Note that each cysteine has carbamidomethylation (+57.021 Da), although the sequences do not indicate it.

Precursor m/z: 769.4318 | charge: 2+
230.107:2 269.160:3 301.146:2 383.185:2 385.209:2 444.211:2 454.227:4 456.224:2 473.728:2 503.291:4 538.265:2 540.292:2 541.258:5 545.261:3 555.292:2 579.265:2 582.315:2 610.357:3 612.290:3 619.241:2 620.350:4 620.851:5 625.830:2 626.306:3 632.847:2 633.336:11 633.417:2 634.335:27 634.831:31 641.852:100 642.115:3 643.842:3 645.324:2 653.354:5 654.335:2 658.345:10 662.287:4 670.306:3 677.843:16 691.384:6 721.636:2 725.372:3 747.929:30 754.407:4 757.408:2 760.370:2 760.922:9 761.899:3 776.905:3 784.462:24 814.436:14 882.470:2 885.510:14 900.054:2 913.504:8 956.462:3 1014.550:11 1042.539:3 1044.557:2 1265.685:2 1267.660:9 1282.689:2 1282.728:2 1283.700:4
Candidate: VGVPK[Carbamyl]ETPALTINR
Assignment confidence: toss-up, 40%
Also possible: nothing close
Interpreted peaks: 269.160 (internal PK[Carbamyl]); 301.146 (internal K[Carbamyl]E); 385.209 (y3-17); 503.291 (y4); 632.847 (y11-18^2); 633.336 (y11-17^2); 641.852 (y11^2); 653.354 (b6); 691.384 (y12^2); 754.407 (b7); 760.922 (prec-17^2); 784.462 (y7); 885.510 (y8); 1014.550 (y9); 1265.685 (y11-17); 1282.728 (y11)

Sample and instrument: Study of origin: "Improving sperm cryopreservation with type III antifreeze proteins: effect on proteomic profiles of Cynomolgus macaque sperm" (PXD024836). Recorded for this sample: organism: Macaca fascicularis; material: sperm. The protease used was trypsin. The spectra were recorded on timsTOF Pro.